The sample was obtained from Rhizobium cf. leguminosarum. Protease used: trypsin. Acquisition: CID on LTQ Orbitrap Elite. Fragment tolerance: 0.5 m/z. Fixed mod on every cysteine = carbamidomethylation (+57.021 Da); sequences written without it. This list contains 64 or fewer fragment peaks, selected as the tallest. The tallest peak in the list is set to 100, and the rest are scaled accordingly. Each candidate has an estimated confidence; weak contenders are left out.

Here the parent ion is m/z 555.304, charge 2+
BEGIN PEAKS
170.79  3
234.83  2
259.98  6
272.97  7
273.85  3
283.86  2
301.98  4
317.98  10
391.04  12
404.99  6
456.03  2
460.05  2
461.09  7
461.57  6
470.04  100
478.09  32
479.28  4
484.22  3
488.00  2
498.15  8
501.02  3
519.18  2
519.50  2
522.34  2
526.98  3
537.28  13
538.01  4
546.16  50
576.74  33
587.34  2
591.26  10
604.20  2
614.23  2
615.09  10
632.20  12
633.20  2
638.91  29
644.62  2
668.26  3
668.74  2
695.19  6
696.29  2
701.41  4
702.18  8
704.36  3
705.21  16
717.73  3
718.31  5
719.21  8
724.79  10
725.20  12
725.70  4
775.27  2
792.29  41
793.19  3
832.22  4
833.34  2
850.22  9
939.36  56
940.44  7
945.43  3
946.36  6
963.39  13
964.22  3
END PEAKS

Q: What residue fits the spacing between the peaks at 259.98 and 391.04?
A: Taking the difference yields 131.06, in agreement with methionine (M), residue mass 131.04.

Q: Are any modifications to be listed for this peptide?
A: The answer is no.

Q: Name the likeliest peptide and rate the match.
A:
  GLFSNLSMLK: 99%

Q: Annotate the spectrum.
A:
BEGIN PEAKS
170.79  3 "unassigned"
234.83  2 "unassigned"
259.98  6 "y2"
272.97  7 "unassigned"
273.85  3 "unassigned"
283.86  2 "unassigned"
301.98  4 "unassigned"
317.98  10 "b3"
391.04  12 "y3"
404.99  6 "b4"
456.03  2 "unassigned"
460.05  2 "unassigned"
461.09  7 "unassigned"
461.57  6 "unassigned"
470.04  100 "y8 2+"
478.09  32 "y4"
479.28  4 "y4 isotope"
484.22  3 "unassigned"
488.00  2 "unassigned"
498.15  8 "unassigned"
501.02  3 "b5-H2O"
519.18  2 "b5"
519.50  2 "unassigned"
522.34  2 "unassigned"
526.98  3 "unassigned"
537.28  13 "unassigned"
538.01  4 "unassigned"
546.16  50 "parent-H2O 2+"
576.74  33 "unassigned"
587.34  2 "unassigned"
591.26  10 "y5"
604.20  2 "a6"
614.23  2 "b6-H2O"
615.09  10 "b6-NH3"
632.20  12 "b6"
633.20  2 "b6 isotope"
638.91  29 "unassigned"
644.62  2 "unassigned"
668.26  3 "unassigned"
668.74  2 "unassigned"
695.19  6 "unassigned"
696.29  2 "unassigned"
701.41  4 "unassigned"
702.18  8 "b7-NH3"
704.36  3 "unassigned"
705.21  16 "y6"
717.73  3 "unassigned"
718.31  5 "unassigned"
719.21  8 "b7"
724.79  10 "unassigned"
725.20  12 "unassigned"
725.70  4 "unassigned"
775.27  2 "y7-NH3"
792.29  41 "y7"
793.19  3 "y7 isotope"
832.22  4 "b8-H2O"
833.34  2 "unassigned"
850.22  9 "b8"
939.36  56 "y8"
940.44  7 "y8 isotope"
945.43  3 "unassigned"
946.36  6 "b9-NH3"
963.39  13 "b9"
964.22  3 "b9 isotope"
END PEAKS

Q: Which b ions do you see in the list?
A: b3, b4, b5, b6, b7, b8 and b9.

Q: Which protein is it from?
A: Aspartate/tyrosine/aromatic aminotransferase (HLI17_02775, A0A7Y2W3J8, Rhizobium laguerreae), residues 338 to 347.

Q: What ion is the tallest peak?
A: Assignment for m/z 470.04: y8 2+, i.e. the last 8 residues (FSNLSMLK), charge 2+.